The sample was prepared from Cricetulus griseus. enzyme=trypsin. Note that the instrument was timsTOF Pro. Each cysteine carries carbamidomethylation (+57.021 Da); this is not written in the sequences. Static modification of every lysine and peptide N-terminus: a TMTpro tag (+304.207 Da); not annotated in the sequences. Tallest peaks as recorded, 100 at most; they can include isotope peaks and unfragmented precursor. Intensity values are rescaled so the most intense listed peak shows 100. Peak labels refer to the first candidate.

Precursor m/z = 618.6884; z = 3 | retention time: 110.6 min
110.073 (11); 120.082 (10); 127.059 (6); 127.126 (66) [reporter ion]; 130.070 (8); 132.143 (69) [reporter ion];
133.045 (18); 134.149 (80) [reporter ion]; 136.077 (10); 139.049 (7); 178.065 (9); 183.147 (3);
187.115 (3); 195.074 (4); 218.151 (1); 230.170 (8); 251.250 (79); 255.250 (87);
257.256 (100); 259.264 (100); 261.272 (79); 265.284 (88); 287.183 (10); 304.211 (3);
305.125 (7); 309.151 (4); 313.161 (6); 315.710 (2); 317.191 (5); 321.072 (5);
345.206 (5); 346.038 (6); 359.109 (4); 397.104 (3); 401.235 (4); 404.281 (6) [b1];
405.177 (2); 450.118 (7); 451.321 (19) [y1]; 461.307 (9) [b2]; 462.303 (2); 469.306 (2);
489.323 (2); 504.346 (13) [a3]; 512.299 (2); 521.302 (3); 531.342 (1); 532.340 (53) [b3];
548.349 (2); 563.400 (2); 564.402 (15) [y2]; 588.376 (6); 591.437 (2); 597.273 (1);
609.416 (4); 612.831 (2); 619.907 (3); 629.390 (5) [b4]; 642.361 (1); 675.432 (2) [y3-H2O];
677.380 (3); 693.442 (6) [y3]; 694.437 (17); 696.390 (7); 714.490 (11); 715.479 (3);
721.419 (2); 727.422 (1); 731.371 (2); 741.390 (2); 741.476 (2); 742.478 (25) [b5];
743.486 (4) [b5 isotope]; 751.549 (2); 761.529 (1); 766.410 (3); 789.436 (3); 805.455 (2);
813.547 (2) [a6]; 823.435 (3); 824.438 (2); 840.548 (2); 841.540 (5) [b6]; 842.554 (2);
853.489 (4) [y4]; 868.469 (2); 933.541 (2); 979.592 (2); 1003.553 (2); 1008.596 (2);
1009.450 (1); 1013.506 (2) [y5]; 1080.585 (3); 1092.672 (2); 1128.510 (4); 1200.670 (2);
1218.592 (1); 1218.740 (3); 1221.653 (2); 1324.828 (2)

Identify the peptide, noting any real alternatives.
VGAPLVCCEIK - 99%

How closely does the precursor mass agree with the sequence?
Error +1.8 ppm vs. calculated m/z 618.6873.